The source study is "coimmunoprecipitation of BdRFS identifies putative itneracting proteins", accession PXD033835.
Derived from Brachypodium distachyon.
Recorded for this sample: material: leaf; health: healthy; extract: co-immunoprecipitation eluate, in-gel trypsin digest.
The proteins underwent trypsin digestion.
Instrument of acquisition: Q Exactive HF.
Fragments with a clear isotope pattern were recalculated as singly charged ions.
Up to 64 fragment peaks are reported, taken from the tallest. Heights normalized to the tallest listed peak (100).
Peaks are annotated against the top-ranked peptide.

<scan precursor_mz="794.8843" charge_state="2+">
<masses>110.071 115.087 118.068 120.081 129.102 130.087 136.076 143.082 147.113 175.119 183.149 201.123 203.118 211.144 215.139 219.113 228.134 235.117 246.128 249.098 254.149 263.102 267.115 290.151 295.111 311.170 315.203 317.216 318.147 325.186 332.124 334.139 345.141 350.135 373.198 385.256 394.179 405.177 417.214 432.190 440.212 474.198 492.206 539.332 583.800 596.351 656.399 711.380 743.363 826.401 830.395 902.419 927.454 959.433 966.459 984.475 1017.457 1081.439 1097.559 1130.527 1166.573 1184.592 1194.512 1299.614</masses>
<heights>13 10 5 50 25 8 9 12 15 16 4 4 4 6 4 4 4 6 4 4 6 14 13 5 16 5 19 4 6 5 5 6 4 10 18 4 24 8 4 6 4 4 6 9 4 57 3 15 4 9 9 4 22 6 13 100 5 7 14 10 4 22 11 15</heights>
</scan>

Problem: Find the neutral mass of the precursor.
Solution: Subtract 1.00728 from the m/z and multiply the result by 2: 1587.754 Da.

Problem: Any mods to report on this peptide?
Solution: No, none.

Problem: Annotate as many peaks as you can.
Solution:
y1+ 175.119
y3+ 385.256
y5+ 539.332
y6+ 596.351
y7+ 711.380
y8+ 826.401
y9+ 927.454
y10+ 984.475
y11+ 1097.559
y12+ 1184.592
y13+ 1299.614
b2+ 143.082
b3+ 290.151
b4+ 405.177
b5+ 492.206
y10-H2O+ 966.459
y12-H2O+ 1166.573
y12-H2O++ 583.800
b5-H2O+ 474.198
a2+ 115.087
internal-PL-CO 183.149
internal-SL 201.123
internal-PL 211.144
internal-AF 219.113
internal-FD 263.102
internal-FDS-H2O 332.124
internal-AFD 334.139
internal-FDS 350.135
imm. F 120.081

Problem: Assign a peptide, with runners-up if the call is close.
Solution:
1. AAFDSLGTDDGPGPLR [99%]

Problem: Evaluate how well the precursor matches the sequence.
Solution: The theoretical value, m/z 794.8837, yields a relative error of +0.7 ppm.

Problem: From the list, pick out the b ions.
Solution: b2, b3, b4 and b5.

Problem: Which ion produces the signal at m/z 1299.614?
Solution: The peak at m/z 1299.614 comes from y13+, that is, the last 13 residues (DSLGTDDGPGPLR), charge 1+.

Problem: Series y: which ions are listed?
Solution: y1, y3, y5, y6, y7, y8, y9, y10, y11, y12 and y13.